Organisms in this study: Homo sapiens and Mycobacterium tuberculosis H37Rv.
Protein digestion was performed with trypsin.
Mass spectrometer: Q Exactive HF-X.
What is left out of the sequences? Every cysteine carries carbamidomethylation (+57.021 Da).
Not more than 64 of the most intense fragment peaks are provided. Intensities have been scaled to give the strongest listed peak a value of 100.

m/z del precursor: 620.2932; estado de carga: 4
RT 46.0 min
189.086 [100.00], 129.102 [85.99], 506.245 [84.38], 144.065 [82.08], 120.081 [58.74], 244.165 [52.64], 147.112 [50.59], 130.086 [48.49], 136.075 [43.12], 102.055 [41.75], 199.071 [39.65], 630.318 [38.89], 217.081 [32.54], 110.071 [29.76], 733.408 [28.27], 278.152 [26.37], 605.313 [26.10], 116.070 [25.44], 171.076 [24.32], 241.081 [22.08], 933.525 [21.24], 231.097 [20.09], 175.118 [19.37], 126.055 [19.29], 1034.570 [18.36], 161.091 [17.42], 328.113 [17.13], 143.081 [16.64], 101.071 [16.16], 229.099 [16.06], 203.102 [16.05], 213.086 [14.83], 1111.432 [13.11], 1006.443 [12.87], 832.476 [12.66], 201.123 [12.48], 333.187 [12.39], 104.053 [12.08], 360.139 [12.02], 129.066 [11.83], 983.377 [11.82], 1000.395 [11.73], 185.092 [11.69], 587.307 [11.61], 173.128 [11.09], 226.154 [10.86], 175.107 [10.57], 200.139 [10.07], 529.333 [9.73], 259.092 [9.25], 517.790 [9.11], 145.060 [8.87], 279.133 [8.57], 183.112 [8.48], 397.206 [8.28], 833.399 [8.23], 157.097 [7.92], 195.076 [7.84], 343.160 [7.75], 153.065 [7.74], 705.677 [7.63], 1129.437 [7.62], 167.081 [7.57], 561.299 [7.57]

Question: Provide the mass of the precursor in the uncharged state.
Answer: 2477.144 Da [(m/z − 1.00728) × 4].

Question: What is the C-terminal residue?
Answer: K, lysine.

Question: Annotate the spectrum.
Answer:
m/z 101.071: immonium Q
m/z 102.055: immonium E
m/z 104.053: immonium M
m/z 110.071: immonium H
m/z 120.081: immonium F
m/z 129.102: y1-H2O
m/z 130.086: y1-NH3
m/z 147.112: y1
m/z 173.128: internal VT-CO
m/z 175.107: internal TT-CO
m/z 183.112: internal VT-H2O
m/z 185.092: internal TT-H2O
m/z 189.086: a2
m/z 199.071: b2-H2O
m/z 201.123: internal VT
m/z 203.102: internal TT
m/z 213.086: internal TE-H2O
m/z 217.081: b2
m/z 229.099: internal PM
m/z 231.097: internal TE
m/z 241.081: internal EE-H2O
m/z 259.092: internal EE
m/z 278.152: y2
m/z 328.113: b3-H2O
m/z 343.160: internal VDQ
m/z 360.139: internal TEE
m/z 506.245: y4
m/z 517.790: y9^2
m/z 587.307: y15^3
m/z 605.313: y5
m/z 733.408: y6
m/z 832.476: y7
m/z 933.525: y8
m/z 1034.570: y9

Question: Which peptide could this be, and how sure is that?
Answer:
- DTEEEDFHVDQVTTVKVPMMK, probability 0.99